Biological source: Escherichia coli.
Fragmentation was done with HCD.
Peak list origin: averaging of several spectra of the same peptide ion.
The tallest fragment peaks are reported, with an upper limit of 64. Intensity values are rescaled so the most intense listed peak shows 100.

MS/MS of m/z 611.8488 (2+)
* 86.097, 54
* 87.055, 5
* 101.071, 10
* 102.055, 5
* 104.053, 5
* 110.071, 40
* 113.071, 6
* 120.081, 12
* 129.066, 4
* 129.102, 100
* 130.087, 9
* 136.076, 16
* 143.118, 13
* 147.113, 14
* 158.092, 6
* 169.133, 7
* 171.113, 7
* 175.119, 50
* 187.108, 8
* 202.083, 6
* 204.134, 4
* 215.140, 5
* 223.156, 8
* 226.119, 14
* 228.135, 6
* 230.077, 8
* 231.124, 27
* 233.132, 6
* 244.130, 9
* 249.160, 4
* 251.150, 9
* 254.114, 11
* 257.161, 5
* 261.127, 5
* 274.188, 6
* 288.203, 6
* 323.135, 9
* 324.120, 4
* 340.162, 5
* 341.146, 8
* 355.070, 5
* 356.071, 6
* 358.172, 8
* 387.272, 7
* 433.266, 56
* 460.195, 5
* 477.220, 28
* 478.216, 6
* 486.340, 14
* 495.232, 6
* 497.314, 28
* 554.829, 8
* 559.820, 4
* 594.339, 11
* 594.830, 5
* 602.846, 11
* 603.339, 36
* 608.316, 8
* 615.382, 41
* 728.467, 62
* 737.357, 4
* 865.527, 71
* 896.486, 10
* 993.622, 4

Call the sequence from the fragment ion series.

Since the precursor at m/z 611.8488 has charge 2+, its neutral mass is 1221.683 Da.

y series, reading in from the C-terminus, initial value water plus a proton (19.018):
y1 175.119: +156.101 = R
y2 274.188: +99.069 = V
y3 387.272: +113.084 = L/I
y4 486.340: +99.068 = V
y5 615.382: +129.042 = E
y6 728.467: +113.085 = L/I
y7 865.527: +137.060 = H
y8 993.622: +128.095 = K
How far from the last y ion to MH+? 229.07 = a gap (could be D + N, in either order)

Beginning at a proton (1.007), read the b ions from the N-terminus:
b2 230.077: +229.070 = a gap (could be D + N, in either order)
b3 358.172: +128.095 = K
b4 495.232: +137.060 = H
b5 608.316: +113.084 = L/I
b6 737.357: +129.041 = E

Result: [229.070]KHLEVLVR, incomplete where a mass is shown. I and L are not distinguished.

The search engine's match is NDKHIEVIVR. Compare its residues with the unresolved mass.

229.070 Da is ND, whose residues add up to 229.070.
Whole peptide: calculated 1221.683 Da, measured 1221.683.

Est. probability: 99%
Interpreted peaks: L/I immonium at 86.097, a1 at 87.055, E immonium at 102.055, H immonium at 110.071, y1-NH3 at 158.092, y1 at 175.119, a2 at 202.083, internal HI-CO at 223.156, b2 at 230.077, internal DK at 244.130, internal HI at 251.150, y2-NH3 at 257.161, y2 at 274.188, b3-H2O at 340.162, b3-NH3 at 341.146, b3 at 358.172, y3 at 387.272, y7 2+ at 433.266, b4-H2O at 477.220, b4-H2O iso1 at 478.216, y4 at 486.340, b4 at 495.232, y8 2+ at 497.314, y9 2+ at 554.829, precursor-H2O 2+ at 602.846, precursor-NH3 2+ at 603.339, b5 at 608.316, y5 at 615.382, y6 at 728.467, b6 at 737.357, y7 at 865.527, y8 at 993.622